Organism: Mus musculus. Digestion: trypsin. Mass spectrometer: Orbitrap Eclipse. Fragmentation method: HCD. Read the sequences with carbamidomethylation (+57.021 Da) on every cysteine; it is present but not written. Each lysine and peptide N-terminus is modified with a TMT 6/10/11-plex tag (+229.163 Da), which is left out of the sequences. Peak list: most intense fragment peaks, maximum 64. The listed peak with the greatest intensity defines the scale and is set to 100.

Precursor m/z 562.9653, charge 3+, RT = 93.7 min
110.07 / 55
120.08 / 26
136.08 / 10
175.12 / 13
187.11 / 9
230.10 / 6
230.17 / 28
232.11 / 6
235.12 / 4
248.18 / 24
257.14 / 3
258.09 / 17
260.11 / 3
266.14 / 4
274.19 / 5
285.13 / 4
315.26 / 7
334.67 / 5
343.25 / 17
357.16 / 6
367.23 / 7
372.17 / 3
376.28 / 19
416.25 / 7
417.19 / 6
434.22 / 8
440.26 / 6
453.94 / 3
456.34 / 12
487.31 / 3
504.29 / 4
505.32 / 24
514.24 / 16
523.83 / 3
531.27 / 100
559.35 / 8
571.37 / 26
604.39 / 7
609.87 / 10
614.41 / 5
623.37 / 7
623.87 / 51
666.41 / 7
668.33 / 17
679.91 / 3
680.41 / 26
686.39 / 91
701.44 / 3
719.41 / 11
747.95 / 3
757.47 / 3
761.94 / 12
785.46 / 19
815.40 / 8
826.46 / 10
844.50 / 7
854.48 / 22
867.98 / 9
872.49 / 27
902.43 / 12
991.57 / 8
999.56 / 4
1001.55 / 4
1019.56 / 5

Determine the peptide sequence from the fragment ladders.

Taking the precursor at m/z 562.9653 with its charge of 3+, we get a neutral mass of 1685.874 Da.

Reading the y ions from the C-terminus, with water plus a proton (19.018) as the start:
y1 175.12: +156.10 = R
y2 274.19: +99.07 = V
y3 434.22: +160.03 = C(+57.02)
y4 531.27: +97.05 = P
y5 668.33: +137.06 = H
y6 815.40: +147.07 = F
y7 902.43: +87.03 = S
Delta mass, final y ion to intact peptide (MH+): 784.45 = a gap of unknown composition

Stepping through the b ions from the N-terminus, beginning from a proton (1.007):
b1 343.25: +342.24 = L/I with the terminal +229.16
b2 456.34: +113.09 = L/I
b3 571.37: +115.03 = D
b4 686.39: +115.02 = D
b5 785.46: +99.07 = V
b6 872.49: +87.03 = S
b7 1019.56: +147.07 = F

LLDDVSFHPCVR, calculated mass 1685.876 Da, is the peptide that was matched. The ladders do not distinguish L from I.

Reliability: 99%
Peak annotations: 175.12 (y1+), 274.19 (y2+), 434.22 (y3+), 531.27 (y4+), 266.14 (y4++), 668.33 (y5+), 334.67 (y5++), 815.40 (y6+), 902.43 (y7+), 343.25 (b1+), 456.34 (b2+), 571.37 (b3+), 686.39 (b4+), 785.46 (b5+), 872.49 (b6+), 1019.56 (b7+), 417.19 (y3-NH3+), 514.24 (y4-NH3+), 854.48 (b6-H2O+), 1001.55 (b7-H2O+), 315.26 (a1+), 757.47 (a5+), 844.50 (a6+), 991.57 (a7+), 187.11 (int VS), 230.10 (int PC-CO), 232.11 (int CV-CO), 235.12 (int HP), 257.14 (int FH-CO), 258.09 (int PC), 260.11 (int CV), 285.13 (int FH), 357.16 (int PCV), 372.17 (int SFH), 110.07 (imm H), 120.08 (imm F), 230.17 (tag ion)